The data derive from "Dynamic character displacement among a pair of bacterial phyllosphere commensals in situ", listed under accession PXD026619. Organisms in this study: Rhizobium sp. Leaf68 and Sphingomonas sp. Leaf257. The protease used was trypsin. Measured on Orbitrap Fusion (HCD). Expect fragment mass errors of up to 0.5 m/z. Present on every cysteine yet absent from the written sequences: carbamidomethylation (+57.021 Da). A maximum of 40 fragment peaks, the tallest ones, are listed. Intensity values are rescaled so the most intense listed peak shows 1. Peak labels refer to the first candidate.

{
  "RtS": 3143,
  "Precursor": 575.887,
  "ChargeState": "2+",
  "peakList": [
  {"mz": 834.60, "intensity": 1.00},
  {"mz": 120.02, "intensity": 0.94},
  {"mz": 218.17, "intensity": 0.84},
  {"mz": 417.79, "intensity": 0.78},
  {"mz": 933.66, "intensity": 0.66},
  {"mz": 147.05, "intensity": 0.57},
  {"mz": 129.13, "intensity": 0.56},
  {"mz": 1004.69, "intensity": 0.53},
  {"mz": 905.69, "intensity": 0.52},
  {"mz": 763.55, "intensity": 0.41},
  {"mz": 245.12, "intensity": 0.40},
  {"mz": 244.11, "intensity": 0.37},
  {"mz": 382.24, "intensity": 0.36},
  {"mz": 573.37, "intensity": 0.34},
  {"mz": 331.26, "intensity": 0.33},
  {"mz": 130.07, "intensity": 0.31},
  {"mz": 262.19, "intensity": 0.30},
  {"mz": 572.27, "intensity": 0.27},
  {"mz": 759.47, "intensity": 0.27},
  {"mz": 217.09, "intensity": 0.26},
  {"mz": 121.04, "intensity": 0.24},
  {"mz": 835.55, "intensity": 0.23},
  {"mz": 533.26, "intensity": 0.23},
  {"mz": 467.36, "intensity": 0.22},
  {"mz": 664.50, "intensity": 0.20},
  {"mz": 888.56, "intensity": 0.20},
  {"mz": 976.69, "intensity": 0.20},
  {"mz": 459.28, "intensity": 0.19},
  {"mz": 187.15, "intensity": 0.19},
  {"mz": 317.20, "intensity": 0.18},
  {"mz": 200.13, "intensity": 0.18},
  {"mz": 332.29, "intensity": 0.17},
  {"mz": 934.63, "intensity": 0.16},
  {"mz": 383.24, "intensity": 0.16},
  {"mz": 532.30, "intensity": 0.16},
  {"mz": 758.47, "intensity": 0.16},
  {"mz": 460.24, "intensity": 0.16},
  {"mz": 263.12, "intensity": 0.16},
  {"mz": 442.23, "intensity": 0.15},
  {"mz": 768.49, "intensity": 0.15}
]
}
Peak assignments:
129.13 y1-H2O
147.05 y1
200.13 y2-H2O
218.17 y2
244.11 y5(2+)
317.20 y3
417.79 b8(2+)
467.36 b9(2+)
664.50 b6
763.55 b7
768.49 y8
834.60 b8
835.55 b8 isotope
933.66 b9
934.63 b9 isotope
976.69 a10
1004.69 b10
Leading candidate: LLRPALVAVAK
Conf.: very high
Other possibilities: nothing close
Intensity explained: 53%
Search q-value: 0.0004
Protein: Protein GrpE (grpE, A0ABU5LU01)
Precursor neutral mass: 1149.759 Da